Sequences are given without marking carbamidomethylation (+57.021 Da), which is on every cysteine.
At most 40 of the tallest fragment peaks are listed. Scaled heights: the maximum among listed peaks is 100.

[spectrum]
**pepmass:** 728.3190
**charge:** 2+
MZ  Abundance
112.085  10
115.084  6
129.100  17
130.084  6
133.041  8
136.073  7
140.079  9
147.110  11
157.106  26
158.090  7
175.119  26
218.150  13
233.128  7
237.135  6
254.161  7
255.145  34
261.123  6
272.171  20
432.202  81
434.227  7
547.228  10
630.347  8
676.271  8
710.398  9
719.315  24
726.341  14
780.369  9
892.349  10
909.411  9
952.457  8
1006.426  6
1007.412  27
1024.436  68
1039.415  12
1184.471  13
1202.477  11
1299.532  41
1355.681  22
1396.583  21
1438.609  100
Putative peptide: RPYFSEEDCPR (confidence 99%)
Molecular formula: C62H90N18O21S | Precursor mass error: -1.0 ppm | Cleavages seen: 9 of 10 | From protein: Uncharacterized protein LOC118279261 (LOC118279261, A0A9R0ES13) | Order taken from the database: S5-E6
Ions assigned:
- 136.07: imm(Y)
- 158.09: y1-NH3
- 175.12: y1
- 233.13: int PY-CO
- 237.14: b2-NH3
- 254.16: b2
- 255.15: y2-NH3
- 261.12: int PY
- 272.17: y2
- 432.20: y3
- 547.23: y4
- 676.27: y5
- 719.32: precursor-H2O²⁺
- 780.37: b6
- 892.35: y7
- 909.41: b7
- 1006.43: b8-H2O
- 1007.41: b8-NH3
- 1024.44: b8
- 1039.42: y8
- 1184.47: b9
- 1202.48: y9
- 1299.53: y10

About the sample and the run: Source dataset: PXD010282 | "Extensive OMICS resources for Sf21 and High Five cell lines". Species listed for the study: Spodoptera frugiperda and Trichoplusia ni. enzyme=trypsin. Multiply charged fragments may be listed at their singly charged m/z, since the data were charge-deconvoluted.